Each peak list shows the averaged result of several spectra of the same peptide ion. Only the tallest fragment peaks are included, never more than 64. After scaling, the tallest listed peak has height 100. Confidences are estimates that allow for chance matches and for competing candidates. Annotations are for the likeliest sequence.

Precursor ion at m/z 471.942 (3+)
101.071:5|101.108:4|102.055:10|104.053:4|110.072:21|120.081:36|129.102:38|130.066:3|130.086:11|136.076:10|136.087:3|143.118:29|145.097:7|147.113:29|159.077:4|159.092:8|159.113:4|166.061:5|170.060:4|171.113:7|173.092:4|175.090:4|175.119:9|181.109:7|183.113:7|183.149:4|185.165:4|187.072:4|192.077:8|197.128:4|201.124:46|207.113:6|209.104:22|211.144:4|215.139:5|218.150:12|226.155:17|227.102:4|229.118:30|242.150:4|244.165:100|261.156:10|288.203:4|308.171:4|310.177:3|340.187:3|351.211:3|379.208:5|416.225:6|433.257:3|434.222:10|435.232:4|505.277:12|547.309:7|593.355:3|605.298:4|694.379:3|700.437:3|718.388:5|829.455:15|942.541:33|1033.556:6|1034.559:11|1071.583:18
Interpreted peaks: 147.113 is y1; 244.165 is y2; 593.355 is y10^2+; 229.118 is b2; 129.102 is y1-H2O; 130.086 is y1-NH3; 226.155 is y2-H2O; 201.124 is a2; 433.257 is int. IYR; 101.108 is imm. K; 102.055 is imm. E; 136.076 is imm. Y
Proposed peptide: VEIYRPLIADPK (0.90)
PTMs: none; From protein: UPF0125 protein RatB (ratB, P52119); Residues the ladder does not order: V1-E2, I3-D10

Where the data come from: Origin (species): Escherichia coli. The method of fragmentation was HCD.